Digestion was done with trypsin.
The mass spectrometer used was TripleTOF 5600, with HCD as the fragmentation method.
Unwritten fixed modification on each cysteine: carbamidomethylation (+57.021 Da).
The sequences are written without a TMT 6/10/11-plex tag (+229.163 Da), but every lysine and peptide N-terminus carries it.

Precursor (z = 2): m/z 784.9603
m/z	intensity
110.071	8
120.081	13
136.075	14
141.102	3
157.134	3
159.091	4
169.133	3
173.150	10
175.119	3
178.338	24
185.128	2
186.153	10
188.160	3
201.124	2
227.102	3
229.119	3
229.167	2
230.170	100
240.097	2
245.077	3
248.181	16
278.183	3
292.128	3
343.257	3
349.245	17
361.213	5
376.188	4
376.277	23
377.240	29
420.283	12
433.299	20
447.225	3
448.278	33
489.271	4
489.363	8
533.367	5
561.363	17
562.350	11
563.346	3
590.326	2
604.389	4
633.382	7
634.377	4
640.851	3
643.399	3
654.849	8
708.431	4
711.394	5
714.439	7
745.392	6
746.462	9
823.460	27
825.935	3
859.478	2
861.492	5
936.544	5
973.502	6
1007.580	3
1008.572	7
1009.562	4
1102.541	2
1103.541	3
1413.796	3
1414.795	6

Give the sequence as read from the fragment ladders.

Precursor neutral mass is 1567.906 Da (m/z 784.9603, charge state 2+).

The y series goes from the C-terminus, and its starting value is water plus a proton (19.018):
y1 376.277: +357.259 = K(+229.16)
y2 433.299: +57.022 = G
y4 633.382: +200.083 = possibly A + E (order not shown)
y5 746.462: +113.080 = L/I
y6 861.492: +115.030 = D
Delta (MH+ - last y): 707.42 = a gap (residues unknown)

The b ions, taken from the N-terminus, build up from a proton (1.007):
b1 377.240: +376.233 = F with the terminal +229.16
b2 448.278: +71.038 = A
b3 561.363: +113.085 = L/I
b4 708.431: +147.068 = F
b5 823.460: +115.029 = D
b6 936.544: +113.084 = L/I
b7 1007.580: +71.036 = A
MH+ - H2O - last b ion: 543.32 = possibly K(+229.16) + W (order not shown)

Given the precursor mass, the b ion at 1007.580 and the y ion at 433.299 break bonds that are 129.04 apart: E

FALFDLAEGK is the matched peptide, and its calculated mass is 1567.902 Da. The masses do not tell L from I, so that choice is not read from the ladders.

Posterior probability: 99%
Annotated peaks: intact tag at 230.170, b2 at 448.278, b1 at 377.240, b5 at 823.460, y1 at 376.277, y2 at 433.299, a1 at 349.245, b3 at 561.363, imm F at 120.081, a2 at 420.283, y5 at 746.462, y4 at 633.382, y6 at 861.492, b6 at 936.544, a3 at 533.367, b4 at 708.431, int LFD at 376.188, int ALFD at 447.225, int AL-28 at 157.134, b7 at 1007.580, int DL at 229.119, int AL at 185.128, int DL-28 at 201.124
Looks chimeric with: MQQQLDEYQELLDIK (3+), giving b2 at 489.271, y2 at 489.363, y3 at 604.389, b4 at 745.392, b6 at 973.502, b7 at 1102.541